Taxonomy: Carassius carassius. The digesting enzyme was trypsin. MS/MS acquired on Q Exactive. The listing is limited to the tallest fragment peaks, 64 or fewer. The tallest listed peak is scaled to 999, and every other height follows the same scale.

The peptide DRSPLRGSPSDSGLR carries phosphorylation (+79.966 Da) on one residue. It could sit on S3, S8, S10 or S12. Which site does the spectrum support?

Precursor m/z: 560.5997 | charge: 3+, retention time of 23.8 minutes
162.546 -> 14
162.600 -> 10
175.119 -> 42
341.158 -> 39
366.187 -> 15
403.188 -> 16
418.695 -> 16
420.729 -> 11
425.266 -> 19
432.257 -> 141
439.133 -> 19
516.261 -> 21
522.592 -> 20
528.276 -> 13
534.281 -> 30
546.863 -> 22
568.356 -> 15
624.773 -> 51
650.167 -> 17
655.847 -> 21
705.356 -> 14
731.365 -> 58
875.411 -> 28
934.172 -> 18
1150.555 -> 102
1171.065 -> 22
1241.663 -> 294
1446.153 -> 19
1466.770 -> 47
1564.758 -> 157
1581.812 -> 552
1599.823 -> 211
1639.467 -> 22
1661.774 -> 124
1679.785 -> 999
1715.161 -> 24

The site of modification is S3; the peptide is DRS[Phospho]PLRGSPSDSGLR. Ion evidence (y10(2+) at 516.261, y9 at 875.411 and y12 at 1241.663) fits S3, not S8. What is seen for y7 at 731.365, y9 at 875.411 and y12 at 1241.663 fits S3 and does not fit S10. Supporting ion data: y4 at 432.257, y7 at 731.365 and y12 at 1241.663. Fit: S3, not S12.

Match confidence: 99%
Peak identities: y1 = 175.119; y4 = 432.257; y7 = 731.365; y7(2+) = 366.187; y9 = 875.411; y10(2+) = 516.261; y12 = 1241.663; y14 = 1564.758; b3 = 439.133; b6(2+) = 403.188; b11(2+) = 624.773; y13-H3PO4(2+) = 655.847; y14-H3PO4 = 1466.770; b3-H3PO4 = 341.158; b11-H3PO4 = 1150.555; p = 1679.785